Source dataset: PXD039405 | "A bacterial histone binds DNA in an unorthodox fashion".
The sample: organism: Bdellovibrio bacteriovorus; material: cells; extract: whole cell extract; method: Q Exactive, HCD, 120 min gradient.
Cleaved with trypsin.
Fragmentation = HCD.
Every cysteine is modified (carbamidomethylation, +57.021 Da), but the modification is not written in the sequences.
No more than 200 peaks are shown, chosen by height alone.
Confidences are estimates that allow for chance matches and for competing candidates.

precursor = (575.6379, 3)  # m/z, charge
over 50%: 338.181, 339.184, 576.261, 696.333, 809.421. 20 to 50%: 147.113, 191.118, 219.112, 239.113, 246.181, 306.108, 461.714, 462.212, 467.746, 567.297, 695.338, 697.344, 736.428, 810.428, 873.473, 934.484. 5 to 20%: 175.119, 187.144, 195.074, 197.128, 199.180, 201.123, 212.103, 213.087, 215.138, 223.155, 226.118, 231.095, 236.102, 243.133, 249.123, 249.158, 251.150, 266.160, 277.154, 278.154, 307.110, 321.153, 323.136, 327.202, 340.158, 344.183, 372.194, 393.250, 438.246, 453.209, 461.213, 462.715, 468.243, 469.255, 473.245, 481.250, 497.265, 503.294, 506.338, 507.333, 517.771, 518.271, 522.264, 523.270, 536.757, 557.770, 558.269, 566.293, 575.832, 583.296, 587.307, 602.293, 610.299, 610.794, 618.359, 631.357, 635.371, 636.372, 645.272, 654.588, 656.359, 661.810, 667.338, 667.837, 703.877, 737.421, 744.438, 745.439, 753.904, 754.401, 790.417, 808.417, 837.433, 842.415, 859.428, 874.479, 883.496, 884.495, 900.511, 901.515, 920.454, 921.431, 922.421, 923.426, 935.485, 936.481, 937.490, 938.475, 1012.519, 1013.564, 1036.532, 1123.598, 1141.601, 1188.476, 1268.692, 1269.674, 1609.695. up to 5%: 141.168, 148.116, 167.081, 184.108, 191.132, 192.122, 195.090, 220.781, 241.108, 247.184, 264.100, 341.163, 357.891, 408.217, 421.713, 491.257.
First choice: FATHKQEFTELFVK - very strong
Elemental formula: C82H121N19O22 | Calculated monoisotopic mass: 1723.8934 Da | Mass error: -0.9 ppm | Cleavages seen: 11 of 13 | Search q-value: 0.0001 | From protein: Large ribosomal subunit protein bL21 (rplU, Q6MGS3) | Location: 85-98 | Species: Bdellovibrio bacteriovorus
Identified fragments: y(1)+ = 147.113 | y(1)+ isotope = 148.116 | a(2)+ = 191.118 | a(2)+ isotope = 192.122 | y(3)++ = 197.128 | b(2)+ = 219.112 | y(2)+ = 246.181 | y(2)+ isotope = 247.184 | int TEL = 344.183 | y(3)+ = 393.250 | b(7)++ = 421.713 | int ATHK = 438.246 | y(11)+++ = 469.255 | y(4)+ = 506.338 | b(9)-H2O++ = 536.757 | b(5)-H2O+ = 567.297 | b(10)++ = 610.299 | y(5)-NH3+ = 618.359 | y(5)+ = 635.371 | y(5)+ isotope = 636.372 | b(6)-NH3+ = 696.333 | y(6)+ = 736.428 | y(12)++ = 753.904 | y(12)++ isotope = 754.401 | b(7)+ = 842.415 | y(7)+ = 883.496 | y(7)+ isotope = 884.495 | y(8)+ = 1012.519 | y(10)+ = 1268.692
Apparently also in the isolation window: NPQIEIDYR, 2+, precursor 574.29. Ions: y(1)+ = 175.119 | b(2)+ = 212.103 | y(2)+ = 338.181 | y(3)+ = 453.209 | y(4)+ = 566.293 | y(5)+ = 695.338 | y(6)+ = 808.417 | y(7)+ = 936.481